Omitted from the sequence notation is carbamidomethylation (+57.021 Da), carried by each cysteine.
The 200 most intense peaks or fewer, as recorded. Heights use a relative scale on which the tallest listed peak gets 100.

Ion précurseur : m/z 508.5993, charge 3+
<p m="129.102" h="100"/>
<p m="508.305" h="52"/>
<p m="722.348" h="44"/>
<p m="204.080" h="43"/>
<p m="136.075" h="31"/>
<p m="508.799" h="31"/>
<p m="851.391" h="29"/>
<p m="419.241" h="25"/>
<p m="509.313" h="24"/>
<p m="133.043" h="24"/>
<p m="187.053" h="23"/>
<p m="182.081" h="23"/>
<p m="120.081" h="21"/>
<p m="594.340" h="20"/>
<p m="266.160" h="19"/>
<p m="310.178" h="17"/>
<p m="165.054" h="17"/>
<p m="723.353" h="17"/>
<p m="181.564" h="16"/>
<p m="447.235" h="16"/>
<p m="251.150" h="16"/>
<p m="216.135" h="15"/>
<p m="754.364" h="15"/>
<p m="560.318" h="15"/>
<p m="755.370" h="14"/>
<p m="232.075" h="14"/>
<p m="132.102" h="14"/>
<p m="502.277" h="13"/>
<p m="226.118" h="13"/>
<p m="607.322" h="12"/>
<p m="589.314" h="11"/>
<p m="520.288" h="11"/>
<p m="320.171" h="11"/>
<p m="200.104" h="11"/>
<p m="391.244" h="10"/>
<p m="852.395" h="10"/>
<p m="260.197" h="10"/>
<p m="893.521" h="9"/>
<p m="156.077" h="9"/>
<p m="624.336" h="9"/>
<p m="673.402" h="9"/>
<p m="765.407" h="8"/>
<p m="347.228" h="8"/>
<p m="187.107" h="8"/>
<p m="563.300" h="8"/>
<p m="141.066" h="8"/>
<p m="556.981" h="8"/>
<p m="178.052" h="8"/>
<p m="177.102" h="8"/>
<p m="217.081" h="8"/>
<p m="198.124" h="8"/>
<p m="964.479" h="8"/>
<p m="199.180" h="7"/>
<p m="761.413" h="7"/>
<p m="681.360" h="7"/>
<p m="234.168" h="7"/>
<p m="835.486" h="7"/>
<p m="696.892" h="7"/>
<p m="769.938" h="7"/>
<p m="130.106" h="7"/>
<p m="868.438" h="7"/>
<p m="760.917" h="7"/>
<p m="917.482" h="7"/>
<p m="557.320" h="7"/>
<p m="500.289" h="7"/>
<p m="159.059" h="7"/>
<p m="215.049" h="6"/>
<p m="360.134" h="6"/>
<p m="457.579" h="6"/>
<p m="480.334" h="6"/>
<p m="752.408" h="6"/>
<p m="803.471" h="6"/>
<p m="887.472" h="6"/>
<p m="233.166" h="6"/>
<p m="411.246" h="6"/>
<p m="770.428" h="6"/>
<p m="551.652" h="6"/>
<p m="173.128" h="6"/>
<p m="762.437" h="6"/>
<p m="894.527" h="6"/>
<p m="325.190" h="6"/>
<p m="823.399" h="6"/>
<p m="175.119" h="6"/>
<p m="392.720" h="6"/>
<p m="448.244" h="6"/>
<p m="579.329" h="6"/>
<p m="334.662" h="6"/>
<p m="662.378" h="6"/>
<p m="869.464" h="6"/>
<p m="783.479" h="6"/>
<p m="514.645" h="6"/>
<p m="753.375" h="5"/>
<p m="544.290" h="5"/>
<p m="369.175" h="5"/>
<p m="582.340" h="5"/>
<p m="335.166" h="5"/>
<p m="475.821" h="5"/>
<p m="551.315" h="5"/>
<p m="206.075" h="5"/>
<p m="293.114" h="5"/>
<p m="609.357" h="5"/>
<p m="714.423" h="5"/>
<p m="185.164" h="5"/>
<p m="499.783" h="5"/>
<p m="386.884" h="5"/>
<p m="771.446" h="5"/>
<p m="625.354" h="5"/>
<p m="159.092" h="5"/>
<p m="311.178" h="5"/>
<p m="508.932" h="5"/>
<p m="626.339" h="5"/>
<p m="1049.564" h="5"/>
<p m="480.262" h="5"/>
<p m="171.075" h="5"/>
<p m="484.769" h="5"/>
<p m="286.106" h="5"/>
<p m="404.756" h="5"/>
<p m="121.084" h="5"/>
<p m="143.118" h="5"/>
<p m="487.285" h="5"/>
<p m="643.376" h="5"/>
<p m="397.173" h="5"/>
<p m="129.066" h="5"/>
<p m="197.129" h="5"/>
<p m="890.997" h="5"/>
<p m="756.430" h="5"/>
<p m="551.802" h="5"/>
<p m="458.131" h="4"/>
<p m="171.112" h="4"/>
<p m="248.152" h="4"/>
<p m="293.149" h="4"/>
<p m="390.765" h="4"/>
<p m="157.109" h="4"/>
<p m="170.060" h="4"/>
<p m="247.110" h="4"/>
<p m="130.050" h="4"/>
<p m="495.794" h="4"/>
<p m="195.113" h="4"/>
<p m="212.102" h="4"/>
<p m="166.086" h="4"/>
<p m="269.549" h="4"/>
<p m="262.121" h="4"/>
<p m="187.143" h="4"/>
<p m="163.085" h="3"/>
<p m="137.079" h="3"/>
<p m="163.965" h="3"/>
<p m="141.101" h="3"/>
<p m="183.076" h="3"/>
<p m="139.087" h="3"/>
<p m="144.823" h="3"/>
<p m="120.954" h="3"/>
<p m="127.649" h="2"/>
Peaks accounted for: y(1) at 182.08, y(2) at 310.18, y(3) at 447.24, y(4) at 560.32, y(5) at 673.40, y(7) at 917.48, b(2) at 320.17, b(3) at 419.24, b(4) at 520.29, b(5) at 607.32, b(6) at 722.35, b(7) at 851.39, b(8) at 964.48, y(2)-NH3 at 293.15, y(6)-H2O^2 at 392.72, b(4)-H2O at 502.28, b(5)-H2O at 589.31, a(3) at 391.24, a(5) at 579.33, a(7) at 823.40, immonium Y at 136.08, immonium Y iso1 at 137.08, y(2) iso1 at 311.18, b(6) iso1 at 723.35, b(7) iso1 at 852.40
Proposed peptides:
#1 RYVTSDELLHKY (99%)
Modified residues: none
Theoretical neutral mass: 1522.7780 Da
Error: -1.3 ppm
Explained intensity: 24%
Backbone bonds with an ion: 10 of 11
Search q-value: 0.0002
Protein match: Prickle-like protein 2 (PRICKLE2, Q7Z3G6)
Protein positions: 802-813
Taxon: Homo sapiens

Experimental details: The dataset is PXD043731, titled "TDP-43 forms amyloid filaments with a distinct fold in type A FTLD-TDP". Sample species: Homo sapiens. Digestion enzyme: chymotrypsin. The spectra come from Orbitrap Eclipse, and fragmentation was by HCD.